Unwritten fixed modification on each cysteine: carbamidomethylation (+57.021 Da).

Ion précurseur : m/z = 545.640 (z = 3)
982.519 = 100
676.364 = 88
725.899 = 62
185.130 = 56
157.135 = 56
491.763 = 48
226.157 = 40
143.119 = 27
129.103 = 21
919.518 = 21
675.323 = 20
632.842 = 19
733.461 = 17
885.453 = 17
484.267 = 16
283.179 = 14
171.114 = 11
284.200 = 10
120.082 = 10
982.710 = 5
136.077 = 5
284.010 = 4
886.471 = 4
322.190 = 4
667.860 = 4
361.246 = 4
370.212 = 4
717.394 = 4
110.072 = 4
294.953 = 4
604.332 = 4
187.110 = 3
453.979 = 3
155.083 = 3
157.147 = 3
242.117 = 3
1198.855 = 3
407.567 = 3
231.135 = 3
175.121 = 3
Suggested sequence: ALVSGPKPPIESHFR
ID confidence: 0.90
Modified residues: none
Molecular formula: C75H119N21O20
Share of listed intensity explained: 78%
Cleavages seen: 8 of 14
Protein match: CCR4-NOT transcription complex subunit 11 (CNOT11, Q9UKZ1)
Residues: 267-281
Organism: Homo sapiens
Observed mass: 1633.898 Da
Order not shown by the fragments: A1-L2, P6-K7, P8-I10, E11-H13
Fragment matches: 175.121 [y1], 322.190 [y2], 675.323 [y5], 982.519 [y8], 491.763 [y8 2+], 604.332 [y10 2+], 632.842 [y11 2+], 676.364 [y12 2+], 725.899 [y13 2+], 484.267 [y13 3+], 185.130 [b2], 284.200 [b3], 157.135 [a2], 155.083 [int GP], 187.110 [int VS], 226.157 [int PK], 242.117 [int SGP], 283.179 [int GPK], 370.212 [int SGPK], 110.072 [imm(H)], 120.082 [imm(F)]

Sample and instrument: Sample: Homo sapiens. Dissociation method: HCD.